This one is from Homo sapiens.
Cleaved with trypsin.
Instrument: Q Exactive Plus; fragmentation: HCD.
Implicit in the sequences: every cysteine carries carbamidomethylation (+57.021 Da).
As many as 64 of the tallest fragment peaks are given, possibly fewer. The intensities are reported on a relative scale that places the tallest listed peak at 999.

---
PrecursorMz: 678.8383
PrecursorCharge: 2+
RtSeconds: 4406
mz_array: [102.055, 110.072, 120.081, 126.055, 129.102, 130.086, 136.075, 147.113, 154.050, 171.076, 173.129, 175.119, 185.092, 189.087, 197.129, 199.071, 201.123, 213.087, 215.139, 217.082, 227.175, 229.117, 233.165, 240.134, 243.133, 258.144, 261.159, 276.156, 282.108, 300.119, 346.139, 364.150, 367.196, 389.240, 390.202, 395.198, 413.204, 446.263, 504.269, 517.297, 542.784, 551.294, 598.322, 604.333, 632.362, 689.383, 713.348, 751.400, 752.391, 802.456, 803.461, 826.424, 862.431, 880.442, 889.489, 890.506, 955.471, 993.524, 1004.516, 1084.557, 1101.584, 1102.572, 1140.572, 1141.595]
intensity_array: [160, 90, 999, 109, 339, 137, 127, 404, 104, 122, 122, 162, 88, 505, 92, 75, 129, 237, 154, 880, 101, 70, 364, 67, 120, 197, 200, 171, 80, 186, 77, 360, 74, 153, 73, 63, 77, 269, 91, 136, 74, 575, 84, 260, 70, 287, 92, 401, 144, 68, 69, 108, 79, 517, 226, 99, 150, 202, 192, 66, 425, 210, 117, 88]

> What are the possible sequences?
SEFLEFSAGLEK (confidence 0.99)

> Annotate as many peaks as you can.
- immonium E, 102.055
- immonium F, 120.081
- y1-H2O, 129.102
- y1-NH3, 130.086
- y1, 147.113
- a2, 189.087
- b2-H2O, 199.071
- internal LE-CO, 215.139
- b2, 217.082
- internal FL-CO, 233.165
- internal LE, 243.133
- y2-H2O, 258.144
- internal FL, 261.159
- y2, 276.156
- b3-H2O, 346.139
- b3, 364.150
- y7-H2O++, 367.196
- y3, 389.240
- internal EFL, 390.202
- y4, 446.263
- y5, 517.297
- y6, 604.333
- y7, 751.400
- y8-H2O, 862.431
- y8, 880.442
- y9, 993.524

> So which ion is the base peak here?
m/z: 120.081 | Ion: immonium F | Description: the immonium ion of phenylalanine

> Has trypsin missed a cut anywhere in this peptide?
No missed sites.

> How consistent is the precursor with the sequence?
We calculate m/z 678.8377, so the error is +0.8 ppm.

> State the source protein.
Isoform 5 of Synaptotagmin-like protein 2 (SYTL2, Q9HCH5-7), residues 525 to 536 (other genes whose proteins hold it: 1).